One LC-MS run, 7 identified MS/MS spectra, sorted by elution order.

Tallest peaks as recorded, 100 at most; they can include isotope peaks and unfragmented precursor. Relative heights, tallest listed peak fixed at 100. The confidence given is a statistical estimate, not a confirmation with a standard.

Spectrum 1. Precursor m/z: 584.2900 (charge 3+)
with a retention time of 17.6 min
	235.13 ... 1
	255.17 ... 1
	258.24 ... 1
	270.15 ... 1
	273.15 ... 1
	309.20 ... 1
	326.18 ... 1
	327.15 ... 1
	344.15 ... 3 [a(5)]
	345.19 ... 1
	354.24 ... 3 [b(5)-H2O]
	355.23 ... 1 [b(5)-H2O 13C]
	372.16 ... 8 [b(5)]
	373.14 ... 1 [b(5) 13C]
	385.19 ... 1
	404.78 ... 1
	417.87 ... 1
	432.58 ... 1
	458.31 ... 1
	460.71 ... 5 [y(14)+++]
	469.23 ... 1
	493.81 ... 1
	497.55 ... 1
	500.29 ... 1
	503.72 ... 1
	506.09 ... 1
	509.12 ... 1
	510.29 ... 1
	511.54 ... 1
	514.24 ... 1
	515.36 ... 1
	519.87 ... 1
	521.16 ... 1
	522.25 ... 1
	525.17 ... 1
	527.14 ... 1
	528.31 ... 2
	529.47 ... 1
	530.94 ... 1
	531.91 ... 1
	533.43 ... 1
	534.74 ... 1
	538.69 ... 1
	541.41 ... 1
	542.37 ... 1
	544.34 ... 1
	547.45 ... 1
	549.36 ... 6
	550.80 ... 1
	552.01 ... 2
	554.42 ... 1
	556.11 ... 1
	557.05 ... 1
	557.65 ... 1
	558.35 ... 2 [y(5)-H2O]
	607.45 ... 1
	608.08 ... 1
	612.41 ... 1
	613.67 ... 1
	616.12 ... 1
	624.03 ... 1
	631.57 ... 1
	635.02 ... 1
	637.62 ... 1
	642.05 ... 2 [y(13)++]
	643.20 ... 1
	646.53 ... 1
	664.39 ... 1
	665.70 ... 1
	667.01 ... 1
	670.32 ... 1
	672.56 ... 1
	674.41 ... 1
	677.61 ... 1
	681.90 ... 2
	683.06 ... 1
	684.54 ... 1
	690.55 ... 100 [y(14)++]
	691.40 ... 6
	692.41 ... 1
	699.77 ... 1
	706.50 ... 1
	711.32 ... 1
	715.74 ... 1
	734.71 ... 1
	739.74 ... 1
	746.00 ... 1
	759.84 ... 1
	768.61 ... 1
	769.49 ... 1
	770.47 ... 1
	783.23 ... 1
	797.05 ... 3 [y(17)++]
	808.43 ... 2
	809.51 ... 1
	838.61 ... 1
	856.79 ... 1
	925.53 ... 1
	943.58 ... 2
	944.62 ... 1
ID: TGGGVPGSSSPHPGTGSRR
Confidence: high
Runners-up: -
PTMs: none
Matched intensity: 62%

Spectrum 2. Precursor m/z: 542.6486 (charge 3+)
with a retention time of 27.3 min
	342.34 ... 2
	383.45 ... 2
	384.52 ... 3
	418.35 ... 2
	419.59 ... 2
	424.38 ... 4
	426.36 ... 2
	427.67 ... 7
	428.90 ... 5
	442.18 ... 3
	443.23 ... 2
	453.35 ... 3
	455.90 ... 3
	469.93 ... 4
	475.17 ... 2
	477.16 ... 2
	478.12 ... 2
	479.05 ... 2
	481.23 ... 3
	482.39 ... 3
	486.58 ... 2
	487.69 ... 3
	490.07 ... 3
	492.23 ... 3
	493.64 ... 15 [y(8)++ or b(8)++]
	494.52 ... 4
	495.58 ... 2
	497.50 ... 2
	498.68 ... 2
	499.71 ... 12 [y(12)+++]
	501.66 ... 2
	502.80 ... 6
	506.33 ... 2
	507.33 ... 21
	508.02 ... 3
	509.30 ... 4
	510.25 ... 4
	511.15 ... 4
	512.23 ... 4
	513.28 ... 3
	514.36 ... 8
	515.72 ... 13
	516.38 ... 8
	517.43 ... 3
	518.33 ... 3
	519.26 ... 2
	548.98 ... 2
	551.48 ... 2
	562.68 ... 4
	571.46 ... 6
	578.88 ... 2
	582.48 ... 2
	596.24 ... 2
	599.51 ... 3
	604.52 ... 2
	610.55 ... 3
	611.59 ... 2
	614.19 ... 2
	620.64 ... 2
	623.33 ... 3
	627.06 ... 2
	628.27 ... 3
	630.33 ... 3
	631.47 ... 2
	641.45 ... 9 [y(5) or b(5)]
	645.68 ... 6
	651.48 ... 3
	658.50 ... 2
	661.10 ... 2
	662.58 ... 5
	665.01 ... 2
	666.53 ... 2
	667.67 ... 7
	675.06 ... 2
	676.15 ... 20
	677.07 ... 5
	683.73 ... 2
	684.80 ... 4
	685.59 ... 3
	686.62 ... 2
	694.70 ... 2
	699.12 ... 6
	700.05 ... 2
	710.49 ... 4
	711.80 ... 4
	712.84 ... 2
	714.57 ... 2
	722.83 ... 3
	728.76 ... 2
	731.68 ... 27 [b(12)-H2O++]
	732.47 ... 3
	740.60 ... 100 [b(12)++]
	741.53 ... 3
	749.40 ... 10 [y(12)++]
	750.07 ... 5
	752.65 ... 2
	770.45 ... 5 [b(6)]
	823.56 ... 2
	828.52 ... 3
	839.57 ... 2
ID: ELRIEETNRPLKK
Confidence: very high
Runners-up: -
PTMs: none
Matched intensity: 35%

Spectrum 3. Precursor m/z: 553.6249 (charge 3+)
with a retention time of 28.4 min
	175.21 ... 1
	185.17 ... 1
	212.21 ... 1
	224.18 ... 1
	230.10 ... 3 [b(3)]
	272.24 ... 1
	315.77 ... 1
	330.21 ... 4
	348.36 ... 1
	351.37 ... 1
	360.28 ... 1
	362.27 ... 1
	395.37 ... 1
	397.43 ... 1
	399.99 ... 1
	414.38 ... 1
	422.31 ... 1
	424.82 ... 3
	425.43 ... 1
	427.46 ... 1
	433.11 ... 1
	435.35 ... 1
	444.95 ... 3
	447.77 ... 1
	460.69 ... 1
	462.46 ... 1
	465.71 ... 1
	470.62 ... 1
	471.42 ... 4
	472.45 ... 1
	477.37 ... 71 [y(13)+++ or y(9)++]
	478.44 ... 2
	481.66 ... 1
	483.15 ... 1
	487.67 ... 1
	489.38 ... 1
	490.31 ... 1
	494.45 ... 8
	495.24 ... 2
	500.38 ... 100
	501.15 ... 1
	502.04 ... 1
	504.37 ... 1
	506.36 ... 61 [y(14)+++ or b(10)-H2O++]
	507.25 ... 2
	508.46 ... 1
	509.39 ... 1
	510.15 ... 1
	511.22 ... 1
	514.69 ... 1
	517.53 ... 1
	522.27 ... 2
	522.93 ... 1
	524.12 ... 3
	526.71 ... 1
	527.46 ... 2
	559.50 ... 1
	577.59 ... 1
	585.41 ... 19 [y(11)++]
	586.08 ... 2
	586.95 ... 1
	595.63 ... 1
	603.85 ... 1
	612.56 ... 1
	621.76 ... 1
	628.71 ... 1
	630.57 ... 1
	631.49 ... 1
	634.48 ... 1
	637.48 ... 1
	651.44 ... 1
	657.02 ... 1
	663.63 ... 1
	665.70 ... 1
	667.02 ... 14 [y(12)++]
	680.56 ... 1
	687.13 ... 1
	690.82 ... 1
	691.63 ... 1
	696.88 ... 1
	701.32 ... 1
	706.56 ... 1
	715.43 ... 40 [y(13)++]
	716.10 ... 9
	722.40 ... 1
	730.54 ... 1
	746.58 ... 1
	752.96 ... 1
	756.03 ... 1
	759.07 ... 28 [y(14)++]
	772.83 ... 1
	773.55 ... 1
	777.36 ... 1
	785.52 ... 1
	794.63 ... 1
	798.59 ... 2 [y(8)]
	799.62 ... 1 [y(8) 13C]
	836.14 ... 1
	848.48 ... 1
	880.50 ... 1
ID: AASPYSQRPASPTAVR
Confidence: high
Runners-up: -
PTMs: none
Matched intensity: 55%

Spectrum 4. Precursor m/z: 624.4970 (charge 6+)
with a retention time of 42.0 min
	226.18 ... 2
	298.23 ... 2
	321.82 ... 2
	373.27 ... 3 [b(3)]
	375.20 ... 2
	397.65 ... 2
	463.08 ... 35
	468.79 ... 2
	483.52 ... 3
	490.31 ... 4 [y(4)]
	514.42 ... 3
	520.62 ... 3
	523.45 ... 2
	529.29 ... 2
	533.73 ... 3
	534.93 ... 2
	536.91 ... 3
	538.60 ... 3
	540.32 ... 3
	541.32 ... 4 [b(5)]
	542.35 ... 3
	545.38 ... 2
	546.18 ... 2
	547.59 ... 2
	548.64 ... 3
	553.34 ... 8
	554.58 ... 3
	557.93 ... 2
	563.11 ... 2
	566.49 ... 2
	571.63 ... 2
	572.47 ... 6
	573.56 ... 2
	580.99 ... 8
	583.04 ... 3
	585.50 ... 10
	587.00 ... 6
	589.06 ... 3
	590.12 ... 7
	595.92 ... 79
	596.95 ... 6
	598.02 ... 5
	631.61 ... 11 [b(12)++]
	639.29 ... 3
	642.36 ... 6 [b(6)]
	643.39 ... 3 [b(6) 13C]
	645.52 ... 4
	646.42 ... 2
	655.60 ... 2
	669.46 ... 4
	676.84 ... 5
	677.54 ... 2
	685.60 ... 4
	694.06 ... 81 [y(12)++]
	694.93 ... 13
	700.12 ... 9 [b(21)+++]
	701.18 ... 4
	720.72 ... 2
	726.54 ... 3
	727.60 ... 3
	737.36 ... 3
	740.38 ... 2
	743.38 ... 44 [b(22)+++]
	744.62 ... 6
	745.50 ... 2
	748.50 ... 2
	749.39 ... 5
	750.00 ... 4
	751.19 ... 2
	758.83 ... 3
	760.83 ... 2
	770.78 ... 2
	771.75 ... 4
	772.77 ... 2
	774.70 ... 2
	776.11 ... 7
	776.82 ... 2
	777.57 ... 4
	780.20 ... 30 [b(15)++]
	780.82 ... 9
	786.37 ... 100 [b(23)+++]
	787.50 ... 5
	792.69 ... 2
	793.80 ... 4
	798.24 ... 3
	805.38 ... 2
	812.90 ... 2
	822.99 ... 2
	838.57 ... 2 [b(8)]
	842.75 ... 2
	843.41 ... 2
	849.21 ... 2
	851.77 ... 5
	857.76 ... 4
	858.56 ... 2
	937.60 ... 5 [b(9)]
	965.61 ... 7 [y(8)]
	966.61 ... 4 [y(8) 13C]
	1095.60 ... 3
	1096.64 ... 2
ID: RTDPATPVVKPVPEAPKGGEAEEPVPKPYSQDLSR
Confidence: very high
Runners-up: -
PTMs: none
Matched intensity: 44%

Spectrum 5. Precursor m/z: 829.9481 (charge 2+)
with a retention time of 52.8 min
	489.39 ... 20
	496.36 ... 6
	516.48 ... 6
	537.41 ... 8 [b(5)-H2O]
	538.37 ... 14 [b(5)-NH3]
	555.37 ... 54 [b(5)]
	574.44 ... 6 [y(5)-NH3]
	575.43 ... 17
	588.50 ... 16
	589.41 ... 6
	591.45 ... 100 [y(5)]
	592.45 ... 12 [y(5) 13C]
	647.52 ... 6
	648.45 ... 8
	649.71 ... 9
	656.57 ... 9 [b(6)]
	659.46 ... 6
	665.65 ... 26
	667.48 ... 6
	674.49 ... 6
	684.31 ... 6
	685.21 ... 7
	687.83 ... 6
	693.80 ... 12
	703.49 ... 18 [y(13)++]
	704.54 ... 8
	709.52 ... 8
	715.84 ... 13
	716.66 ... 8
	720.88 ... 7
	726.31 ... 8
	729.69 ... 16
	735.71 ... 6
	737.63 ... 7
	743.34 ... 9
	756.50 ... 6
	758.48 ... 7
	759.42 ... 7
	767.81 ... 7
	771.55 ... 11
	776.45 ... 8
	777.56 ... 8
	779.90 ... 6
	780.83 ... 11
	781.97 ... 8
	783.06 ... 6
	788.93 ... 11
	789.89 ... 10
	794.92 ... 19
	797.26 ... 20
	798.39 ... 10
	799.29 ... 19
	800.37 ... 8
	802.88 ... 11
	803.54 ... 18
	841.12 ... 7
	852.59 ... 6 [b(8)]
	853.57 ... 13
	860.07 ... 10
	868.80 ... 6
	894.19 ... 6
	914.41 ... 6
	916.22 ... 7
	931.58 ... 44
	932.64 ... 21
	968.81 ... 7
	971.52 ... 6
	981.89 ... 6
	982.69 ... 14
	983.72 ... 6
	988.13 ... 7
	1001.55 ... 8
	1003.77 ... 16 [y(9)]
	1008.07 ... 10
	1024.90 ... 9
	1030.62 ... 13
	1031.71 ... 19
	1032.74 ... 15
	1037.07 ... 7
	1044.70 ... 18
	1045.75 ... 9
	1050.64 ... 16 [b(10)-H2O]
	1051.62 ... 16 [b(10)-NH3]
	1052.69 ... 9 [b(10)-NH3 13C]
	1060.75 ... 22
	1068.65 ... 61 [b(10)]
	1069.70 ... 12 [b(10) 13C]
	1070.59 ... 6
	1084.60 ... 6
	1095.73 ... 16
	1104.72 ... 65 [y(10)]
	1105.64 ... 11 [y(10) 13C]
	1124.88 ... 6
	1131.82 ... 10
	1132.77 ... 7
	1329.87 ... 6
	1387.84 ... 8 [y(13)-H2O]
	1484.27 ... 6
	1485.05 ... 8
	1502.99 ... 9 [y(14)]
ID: RPSVDTPVTDVGFLR
Confidence: very high
Runners-up: -
PTMs: none
Matched intensity: 35%

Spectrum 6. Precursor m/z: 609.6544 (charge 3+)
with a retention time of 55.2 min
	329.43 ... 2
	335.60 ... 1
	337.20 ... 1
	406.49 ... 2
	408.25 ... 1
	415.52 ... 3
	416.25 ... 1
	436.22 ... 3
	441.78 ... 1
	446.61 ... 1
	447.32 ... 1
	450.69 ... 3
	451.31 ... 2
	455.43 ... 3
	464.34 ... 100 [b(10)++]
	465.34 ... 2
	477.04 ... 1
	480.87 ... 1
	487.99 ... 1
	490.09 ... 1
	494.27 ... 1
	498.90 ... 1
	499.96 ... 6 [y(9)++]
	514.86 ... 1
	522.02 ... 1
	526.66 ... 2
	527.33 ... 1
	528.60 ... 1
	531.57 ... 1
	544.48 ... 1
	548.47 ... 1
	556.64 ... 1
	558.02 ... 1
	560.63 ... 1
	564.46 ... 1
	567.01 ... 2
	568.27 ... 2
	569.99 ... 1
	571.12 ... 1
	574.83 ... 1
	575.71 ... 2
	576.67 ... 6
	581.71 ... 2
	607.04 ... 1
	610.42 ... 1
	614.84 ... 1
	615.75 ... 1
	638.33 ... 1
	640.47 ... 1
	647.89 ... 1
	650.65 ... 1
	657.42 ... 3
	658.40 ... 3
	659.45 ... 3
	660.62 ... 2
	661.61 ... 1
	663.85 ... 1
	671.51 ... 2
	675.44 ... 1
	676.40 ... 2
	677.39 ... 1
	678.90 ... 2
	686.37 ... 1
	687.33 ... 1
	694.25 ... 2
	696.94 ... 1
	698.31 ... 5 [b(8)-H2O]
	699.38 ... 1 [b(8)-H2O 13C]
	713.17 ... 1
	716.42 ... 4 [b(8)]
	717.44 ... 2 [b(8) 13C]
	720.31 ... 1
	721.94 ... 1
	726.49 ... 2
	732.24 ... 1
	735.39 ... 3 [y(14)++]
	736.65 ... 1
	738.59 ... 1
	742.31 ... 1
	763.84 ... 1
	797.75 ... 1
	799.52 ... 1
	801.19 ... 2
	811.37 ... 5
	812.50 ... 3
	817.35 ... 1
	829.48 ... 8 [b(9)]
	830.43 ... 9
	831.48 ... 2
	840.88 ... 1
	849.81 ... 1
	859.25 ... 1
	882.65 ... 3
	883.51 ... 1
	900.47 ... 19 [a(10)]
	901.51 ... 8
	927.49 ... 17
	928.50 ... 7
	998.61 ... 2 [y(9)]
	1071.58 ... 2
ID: GENGPGGFIVLKSANNPR
Confidence: high
Runners-up: -
PTMs: none
Matched intensity: 47%

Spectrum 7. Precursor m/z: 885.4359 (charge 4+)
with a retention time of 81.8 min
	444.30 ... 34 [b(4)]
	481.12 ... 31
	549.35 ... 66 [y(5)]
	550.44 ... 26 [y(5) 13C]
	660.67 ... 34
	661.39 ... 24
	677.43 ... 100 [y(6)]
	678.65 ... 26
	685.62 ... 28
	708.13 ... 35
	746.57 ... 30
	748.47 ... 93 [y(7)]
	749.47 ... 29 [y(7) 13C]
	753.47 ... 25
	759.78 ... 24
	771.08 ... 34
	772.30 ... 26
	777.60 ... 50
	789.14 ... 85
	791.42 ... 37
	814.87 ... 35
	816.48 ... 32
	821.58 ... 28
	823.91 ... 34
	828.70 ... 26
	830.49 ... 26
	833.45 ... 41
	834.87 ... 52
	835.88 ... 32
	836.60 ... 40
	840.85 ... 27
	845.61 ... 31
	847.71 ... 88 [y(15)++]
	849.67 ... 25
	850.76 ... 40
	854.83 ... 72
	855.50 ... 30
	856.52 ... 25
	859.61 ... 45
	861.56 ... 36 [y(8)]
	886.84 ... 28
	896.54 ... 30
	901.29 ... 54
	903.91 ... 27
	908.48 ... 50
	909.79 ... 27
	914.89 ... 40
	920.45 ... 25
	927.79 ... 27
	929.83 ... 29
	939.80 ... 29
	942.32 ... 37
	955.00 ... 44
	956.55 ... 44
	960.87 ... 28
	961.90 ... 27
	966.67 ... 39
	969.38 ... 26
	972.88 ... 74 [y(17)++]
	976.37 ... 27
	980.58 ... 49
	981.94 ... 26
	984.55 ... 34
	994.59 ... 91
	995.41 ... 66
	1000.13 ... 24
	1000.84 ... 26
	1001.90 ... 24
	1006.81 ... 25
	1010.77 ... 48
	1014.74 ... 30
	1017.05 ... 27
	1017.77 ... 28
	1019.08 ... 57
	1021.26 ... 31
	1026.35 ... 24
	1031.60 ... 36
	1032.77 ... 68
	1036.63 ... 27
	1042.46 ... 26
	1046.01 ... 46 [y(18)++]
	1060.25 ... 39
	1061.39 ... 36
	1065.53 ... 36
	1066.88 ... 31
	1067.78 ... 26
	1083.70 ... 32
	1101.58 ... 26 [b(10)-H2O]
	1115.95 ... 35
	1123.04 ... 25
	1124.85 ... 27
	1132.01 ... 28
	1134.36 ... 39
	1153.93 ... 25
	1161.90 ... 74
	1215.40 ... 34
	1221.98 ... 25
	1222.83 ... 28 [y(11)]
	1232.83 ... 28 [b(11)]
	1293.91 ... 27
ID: SQDLPYQSLSIDTFSYLNDEYVVIAQPFTGK
Confidence: high
Runners-up: -
PTMs: none
Matched intensity: 18%

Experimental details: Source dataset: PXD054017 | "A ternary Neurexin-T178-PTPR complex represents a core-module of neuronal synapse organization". Species in the dataset: Mus musculus and Rattus norvegicus. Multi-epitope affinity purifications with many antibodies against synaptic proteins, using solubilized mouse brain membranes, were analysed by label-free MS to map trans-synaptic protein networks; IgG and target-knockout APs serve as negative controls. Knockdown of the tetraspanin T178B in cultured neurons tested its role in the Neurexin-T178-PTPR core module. Sample conditions: material: brain membrane fraction; treatment: affinity purification with anti-RTN4R; method: Orbitrap Elite, CID top10. Peptides were produced with trypsin as the protease. Low-resolution MS/MS; allow 0.5 m/z on fragment masses.